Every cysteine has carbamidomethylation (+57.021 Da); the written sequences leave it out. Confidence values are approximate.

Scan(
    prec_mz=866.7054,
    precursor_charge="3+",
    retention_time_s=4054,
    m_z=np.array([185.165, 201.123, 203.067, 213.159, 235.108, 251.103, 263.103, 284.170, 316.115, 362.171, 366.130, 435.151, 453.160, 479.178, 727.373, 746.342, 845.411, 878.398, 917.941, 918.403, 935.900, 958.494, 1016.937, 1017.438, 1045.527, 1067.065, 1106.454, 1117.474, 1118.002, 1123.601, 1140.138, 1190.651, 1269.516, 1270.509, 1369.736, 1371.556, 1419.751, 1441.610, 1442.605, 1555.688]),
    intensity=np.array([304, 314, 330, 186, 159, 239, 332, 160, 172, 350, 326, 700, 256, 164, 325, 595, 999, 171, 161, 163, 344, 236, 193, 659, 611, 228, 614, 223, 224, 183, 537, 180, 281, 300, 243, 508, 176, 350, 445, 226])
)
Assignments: 284.170 -> y2 +HK; 918.403 -> y7; 1106.454 -> y9 +GM; 1269.516 -> y10 +Y; 1441.610 -> y12 +AT; 1016.937 -> y17^2+; 203.067 -> b2 +SD; 366.130 -> b3 +Y; 453.160 -> b4 +S; 435.151 -> b4-H2O; 316.115 -> int. DAE; 479.178 -> int. YDAE; 1270.509 -> y10 M+1; 1442.605 -> y12 M+1
Possible sequences:
  SDYSIYDAELATYGMEDQFDHK (very likely, 90%)
Modified residues: none | Chemical formula: C114H160N26O42S | Theoretical neutral mass: 2597.0904 Da | Precursor error: +1.5 ppm | Intensity explained: 34% | Backbone bonds with an ion: 9 of 21 | Observed mass: 2597.094 Da | Order not fixed by the main ion series: S1-D2, Y6-L10, A11-T12, G14-M15, E16-D20, H21-K22

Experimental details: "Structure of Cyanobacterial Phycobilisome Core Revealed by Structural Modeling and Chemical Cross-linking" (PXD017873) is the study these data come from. organism=Synechocystis sp. PCC 6803 substr. GT-S. Conditions of this sample: treatment: BS3 chemical cross-linking. Protein digestion was performed with trypsin. Measurements were performed with Q Exactive HF as the instrument.